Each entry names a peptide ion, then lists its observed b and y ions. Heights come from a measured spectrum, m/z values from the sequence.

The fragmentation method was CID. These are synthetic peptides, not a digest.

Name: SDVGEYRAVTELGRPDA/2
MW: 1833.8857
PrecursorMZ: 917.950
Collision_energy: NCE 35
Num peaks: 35
302.135 1 y3
359.156 1 b4
458.236 1 y4
479.254 1 y9(2+)
488.199 1 b5
489.238 1 b9(2+)
515.257 1 y5
592.823 1 y11(2+)
604.283 1 b11(2+)
628.341 6 y6
651.262 1 b6
660.825 1 b12(2+)
674.354 16 y12(2+)
689.336 1 b13(2+)
738.876 1 y13(2+)
757.384 1 y7
767.386 11 y14(2+)
807.363 3 b7
815.913 1 b15(2+)
816.921 100 y15(2+)
858.432 3 y8
873.426 47 b16(2+)
878.400 1 b8
957.500 2 y9
977.469 1 b9
1028.537 4 y10
1078.516 1 b10
1184.638 1 y11
1207.559 5 b11
1320.643 1 b12
1347.702 1 y12
1377.664 1 b13
1476.744 1 y13
1533.766 1 y14
1630.818 1 b15

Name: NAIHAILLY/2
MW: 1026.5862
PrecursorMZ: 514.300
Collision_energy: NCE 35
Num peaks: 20
182.081 39 y1
186.087 1 b2
254.137 1 b5(2+)
295.165 30 y2
299.171 2 b3
365.218 1 y6(2+)
367.221 3 b7(2+)
408.249 17 y3
423.763 35 b8(2+)
436.230 2 b4
457.279 1 y8(2+)
507.267 1 b5
521.333 1 y4
592.370 1 y5
620.352 27 b6
729.429 1 y6
733.436 48 b7
842.513 4 y7
846.520 100 b8
913.551 1 y8

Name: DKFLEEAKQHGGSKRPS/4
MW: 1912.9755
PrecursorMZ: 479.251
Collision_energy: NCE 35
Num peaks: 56
163.104 1 y4(3+)
180.106 1 y3(2+)
196.102 1 b3(2+)
203.103 1 y2
211.122 1 y6(3+)
230.129 1 y7(3+)
244.129 2 b2
244.153 2 y4(2+)
252.644 1 b4(2+)
275.816 1 y8(3+)
287.669 1 y5(2+)
316.180 1 y6(2+)
317.166 1 b5(2+)
318.502 1 y9(3+)
344.690 12 y7(2+)
359.204 1 y3
361.200 2 y10(3+)
381.687 1 b6(2+)
384.879 44 y11(3+)
391.198 2 b3
409.544 1 b10(3+)
413.220 2 y8(2+)
417.206 1 b7(2+)
427.893 6 y12(3+)
428.551 2 b11(3+)
447.558 2 b12(3+)
470.908 30 y13(3+)
487.299 1 y4
504.282 1 b4
508.602 21 y14(3+)
519.267 1 b14(3+)
541.297 3 y10(2+)
557.625 100 y15(3+)
571.301 1 b15(3+)
574.331 2 y5
576.815 6 y11(2+)
600.323 3 y16(3+)
603.652 5 b16(3+)
613.812 2 b10(2+)
631.352 2 y6
633.324 3 b5
641.337 7 y12(2+)
642.323 1 b11(2+)
688.374 2 y7
705.858 12 y13(2+)
714.349 1 b13(2+)
762.367 4 b6
762.400 4 y14(2+)
778.397 1 b14(2+)
825.433 1 y8
833.404 1 b7
856.447 1 b15(2+)
953.491 1 y9
961.499 1 b8
1081.586 1 y10
1152.623 1 y11

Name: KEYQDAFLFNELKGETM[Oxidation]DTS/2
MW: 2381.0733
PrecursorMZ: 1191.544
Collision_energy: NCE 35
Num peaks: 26
421.208 4 b3
469.160 6 y4
549.267 11 b4
563.750 3 y10(2+)
570.208 21 y5
664.294 100 b5
693.322 7 b11(2+)
694.306 3 y12(2+)
699.250 4 y6
735.331 25 b6
756.272 19 y7
824.382 2 y14(2+)
842.422 9 b14(2+)
882.399 63 b7
884.367 78 y8
906.944 8 b15(2+)
917.414 9 y16(2+)
957.468 21 b16(2+)
981.443 7 y17(2+)
995.483 82 b8
997.451 63 y9
1030.985 10 b17(2+)
1126.493 31 y10
1127.496 32 y19(2+)
1139.023 15 b19(2+)
1142.552 91 b9

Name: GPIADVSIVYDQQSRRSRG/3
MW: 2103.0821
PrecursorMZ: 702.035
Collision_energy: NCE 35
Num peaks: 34
232.140 1 y2
238.140 1 y4(2+)
268.166 5 b3
316.191 1 y5(2+)
319.172 2 y3
339.203 5 b4
454.230 9 b5
475.274 1 y4
487.766 46 y8(2+)
545.279 5 y9(2+)
553.298 12 b6
626.811 54 y10(2+)
631.375 5 y5
640.330 11 b7
676.345 22 y11(2+)
718.407 5 y6
732.887 15 y12(2+)
753.414 3 b8
776.403 47 y13(2+)
815.415 4 b15(2+)
825.937 39 y14(2+)
846.465 16 y7
852.483 3 b9
883.451 53 y15(2+)
893.466 3 b16(2+)
918.969 100 y16(2+)
974.524 5 y8
975.511 34 y17(2+)
1015.546 2 b10
1089.551 1 y9
1130.573 6 b11
1252.614 1 y10
1258.631 1 b12
1351.682 1 y11

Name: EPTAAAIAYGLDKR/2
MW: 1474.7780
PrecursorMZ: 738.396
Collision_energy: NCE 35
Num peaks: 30
227.103 1 b2
303.214 68 y2
328.150 1 b3
399.187 1 b4
411.727 1 y7(2+)
418.241 5 y3
468.269 1 y8(2+)
470.225 5 b5
503.788 3 y9(2+)
531.325 4 y4
539.306 6 y10(2+)
541.262 13 b6
574.825 8 y11(2+)
588.346 38 y5
625.349 16 y12(2+)
654.346 14 b7
673.875 40 y13(2+)
725.383 8 b8
751.410 50 y6
822.447 100 y7
888.446 11 b9
935.531 61 y8
945.468 4 b10
1006.568 53 y9
1058.552 6 b11
1077.605 27 y10
1148.642 6 y11
1173.579 35 b12
1249.690 4 y12
1301.674 3 b13

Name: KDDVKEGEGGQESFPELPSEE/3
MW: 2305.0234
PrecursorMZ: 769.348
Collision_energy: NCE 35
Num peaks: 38
244.129 1 b2
277.103 1 y2
293.663 1 b5(2+)
358.185 1 b6(2+)
359.156 1 b3
364.135 1 y3
451.217 1 b8(2+)
458.225 1 b4
461.188 25 y4
479.727 1 b9(2+)
508.238 1 b10(2+)
572.267 1 b11(2+)
574.272 5 y5
586.320 1 b5
680.305 6 b13(2+)
703.314 2 y6
715.362 2 b6
753.839 33 b14(2+)
772.384 1 b7
800.367 17 y7
802.365 3 b15(2+)
866.887 13 b16(2+)
901.426 2 b8
923.429 100 b17(2+)
924.910 4 y17(2+)
947.436 3 y8
971.955 6 b18(2+)
974.445 3 y18(2+)
1015.469 13 b10
1015.471 13 b19(2+)
1031.958 9 y19(2+)
1034.468 2 y9
1079.992 31 b20(2+)
1089.471 9 y20(2+)
1143.528 1 b11
1163.510 1 y10
1291.569 1 y11
1348.590 1 y12

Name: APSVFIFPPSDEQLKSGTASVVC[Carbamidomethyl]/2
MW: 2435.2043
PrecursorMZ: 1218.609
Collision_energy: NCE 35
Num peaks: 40
464.217 1 y4
502.266 2 b5
535.254 1 y5
615.350 8 b6
636.302 1 y6
693.324 1 y7
762.419 27 b7
780.356 1 y8
828.935 1 b15(2+)
837.904 13 y16(2+)
859.471 2 b8
908.451 5 y9
911.438 4 y17(2+)
951.486 1 b18(2+)
956.524 1 b9
987.004 3 b19(2+)
1021.535 5 y10
1030.520 3 b20(2+)
1041.514 3 y19(2+)
1043.556 1 b10
1080.055 8 b21(2+)
1129.589 14 b22(2+)
1134.564 1 y21(2+)
1158.583 3 b11
1183.091 1 y22(2+)
1278.636 6 y12
1287.626 1 b12
1393.663 2 y13
1415.684 2 b13
1480.695 3 y14
1528.768 3 b14
1577.748 7 y15
1656.863 9 b15
1674.800 100 y16
1743.895 1 b16
1800.917 1 b17
1821.869 18 y17
1901.964 1 b18
1934.953 3 y18
1973.001 1 b19

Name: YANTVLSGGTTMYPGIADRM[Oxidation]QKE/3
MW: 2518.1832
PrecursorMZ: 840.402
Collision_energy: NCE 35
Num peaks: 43
276.128 3 y4(2+)
276.155 3 y2
349.151 2 b3
354.179 1 y5(2+)
404.214 1 y3
411.692 2 y6(2+)
447.211 2 y7(2+)
450.198 3 b4
532.264 12 y9(2+)
549.267 10 b5
551.249 2 y4
580.790 4 y10(2+)
662.322 12 y11(2+)
662.351 12 b6
707.350 5 y5
727.842 3 y12(2+)
749.383 13 b7
806.404 14 b8
822.377 46 y6
828.890 28 y14(2+)
857.400 8 y15(2+)
863.426 2 b9
885.911 13 y16(2+)
893.415 15 y7
929.427 30 y17(2+)
964.473 3 b10
985.969 100 y18(2+)
1035.503 11 y19(2+)
1058.495 4 b20(2+)
1063.520 8 y9
1065.521 9 b11
1086.027 14 y20(2+)
1122.525 23 b21(2+)
1143.049 13 y21(2+)
1160.573 4 y10
1178.567 4 y22(2+)
1186.572 14 b22(2+)
1196.562 2 b12
1323.636 1 y11
1359.625 1 b13
1454.677 1 y12
1456.678 1 b14
1697.820 1 b17

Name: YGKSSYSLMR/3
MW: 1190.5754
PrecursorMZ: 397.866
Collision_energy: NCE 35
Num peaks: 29
153.583 1 y2(2+)
175.097 6 b3(2+)
175.119 6 y1
210.125 9 y3(2+)
221.092 3 b2
253.641 21 y4(2+)
262.129 1 b5(2+)
306.159 62 y2
335.173 13 y5(2+)
343.661 24 b6(2+)
349.187 5 b3
378.689 21 y6(2+)
387.177 19 b7(2+)
419.243 52 y3
422.205 1 y7(2+)
436.219 2 b4
443.719 7 b8(2+)
486.253 11 y8(2+)
506.276 100 y4
509.239 3 b9(2+)
514.763 42 y9(2+)
523.251 8 b5
669.339 5 y5
686.314 18 b6
756.371 2 y6
773.346 8 b7
843.403 1 y7
886.430 1 b8
1017.471 1 b9